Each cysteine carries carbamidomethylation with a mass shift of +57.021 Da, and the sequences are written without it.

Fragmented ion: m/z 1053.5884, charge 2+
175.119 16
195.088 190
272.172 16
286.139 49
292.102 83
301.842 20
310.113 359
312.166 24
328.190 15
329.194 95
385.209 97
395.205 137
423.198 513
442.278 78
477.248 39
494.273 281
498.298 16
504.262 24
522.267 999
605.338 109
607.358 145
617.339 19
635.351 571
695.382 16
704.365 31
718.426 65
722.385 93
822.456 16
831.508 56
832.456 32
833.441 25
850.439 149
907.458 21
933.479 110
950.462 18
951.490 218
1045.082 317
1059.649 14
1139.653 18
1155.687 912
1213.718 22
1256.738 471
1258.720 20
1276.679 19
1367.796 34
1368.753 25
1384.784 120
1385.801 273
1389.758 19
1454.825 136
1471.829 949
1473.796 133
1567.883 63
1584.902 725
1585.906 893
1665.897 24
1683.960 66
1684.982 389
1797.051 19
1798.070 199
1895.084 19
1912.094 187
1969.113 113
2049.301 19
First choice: HGDLVISQTPNILLYLGPR
ID confidence: 99%
Molecular formula: C96H156N26O27
Error: -0.5 ppm
Bonds covered: 16 of 18
Protein's organism: Sordaria macrospora
Residues the ladder does not order: P10-I12
Ion assignments:
175.119	y1
195.088	b2
272.172	y2
286.139	GDL internal
292.102	b3-H2O
310.113	b3
312.166	y3-NH3
329.194	y3
385.209	GDLV internal
395.205	a4
423.198	b4
442.278	y4
494.273	a5
504.262	b5-H2O
522.267	b5
605.338	y5
607.358	a6
617.339	b6-H2O
635.351	b6
718.426	y6
722.385	b7
831.508	y7
850.439	b8
933.479	b9-H2O
951.490	b9
1045.082	precursor-NH3++
1155.687	y10
1256.738	y11
1384.784	y12
1471.829	y13
1567.883	y14-NH3
1584.902	y14
1585.906	y14 isotope
1797.051	y16
1912.094	y17
1969.113	y18

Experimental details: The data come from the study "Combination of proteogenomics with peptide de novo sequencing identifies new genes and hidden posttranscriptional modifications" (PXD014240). The sample originates from Sordaria macrospora. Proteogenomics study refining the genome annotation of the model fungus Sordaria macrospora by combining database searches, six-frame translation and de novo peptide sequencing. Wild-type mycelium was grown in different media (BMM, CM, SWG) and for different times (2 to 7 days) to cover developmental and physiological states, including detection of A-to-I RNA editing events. Experimental condition: strain: R19027 (wild type); genotype: wild type; genome: PRJNA391581; material: mycelium; time: 7 days; medium: BMM liquid medium; method: trypsin digestion, pH 8. The enzyme used for digestion was trypsin.